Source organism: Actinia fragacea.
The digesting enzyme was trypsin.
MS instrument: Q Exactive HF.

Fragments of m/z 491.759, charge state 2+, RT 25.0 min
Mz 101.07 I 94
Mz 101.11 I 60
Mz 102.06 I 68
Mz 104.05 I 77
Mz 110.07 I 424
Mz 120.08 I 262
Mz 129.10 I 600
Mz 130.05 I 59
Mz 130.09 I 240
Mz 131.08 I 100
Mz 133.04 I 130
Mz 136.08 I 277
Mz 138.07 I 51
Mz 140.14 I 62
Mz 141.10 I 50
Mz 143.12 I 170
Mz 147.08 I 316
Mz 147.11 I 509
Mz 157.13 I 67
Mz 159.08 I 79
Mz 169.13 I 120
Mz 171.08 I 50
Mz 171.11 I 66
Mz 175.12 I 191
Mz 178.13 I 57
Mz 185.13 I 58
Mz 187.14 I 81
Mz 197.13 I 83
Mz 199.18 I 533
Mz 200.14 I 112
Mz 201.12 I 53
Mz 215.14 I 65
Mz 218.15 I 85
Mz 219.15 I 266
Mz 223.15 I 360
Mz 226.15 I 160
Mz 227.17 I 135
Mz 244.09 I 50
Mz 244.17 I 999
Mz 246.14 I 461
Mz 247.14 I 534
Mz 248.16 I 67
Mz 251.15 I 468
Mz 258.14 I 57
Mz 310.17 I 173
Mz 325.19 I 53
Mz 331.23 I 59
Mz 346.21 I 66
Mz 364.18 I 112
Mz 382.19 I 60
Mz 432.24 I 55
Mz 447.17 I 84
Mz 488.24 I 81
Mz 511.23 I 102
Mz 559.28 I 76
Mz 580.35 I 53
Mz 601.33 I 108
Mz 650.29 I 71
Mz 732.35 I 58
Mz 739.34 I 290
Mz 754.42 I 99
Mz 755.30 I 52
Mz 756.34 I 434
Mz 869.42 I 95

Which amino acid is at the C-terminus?
Lysine (K)

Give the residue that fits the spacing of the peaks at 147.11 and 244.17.
For a gap of 97.06, the match is proline (P), with residue mass 97.05.

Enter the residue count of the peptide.
Its length is 8 residues.

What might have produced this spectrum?
1. HLMEIDPK - 90%

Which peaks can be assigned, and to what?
{"y2": 244.17, "y1-H2O": 129.10, "y1": 147.11, "b2": 251.15, "immonium H": 110.07, "a2": 223.15, "b6": 739.34, "y1-NH3": 130.09, "y2-H2O": 226.15, "b3-H2O": 364.18, "b4": 511.23, "immonium M": 104.05, "immonium E": 102.06, "b3": 382.19, "immonium K": 101.11, "y6": 732.35}

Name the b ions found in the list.
b2, b3, b4 and b6.

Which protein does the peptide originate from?
Calcium/calmodulin-dependent protein kinase type 1D-like (LOC116298737, A0A6P8I3K7, Actinia tenebrosa), residues 278 to 285.

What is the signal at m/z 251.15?
It is b2 at m/z 251.15: the first 2 residues (HL), charge 1+.

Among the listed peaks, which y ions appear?
y1, y2 and y6.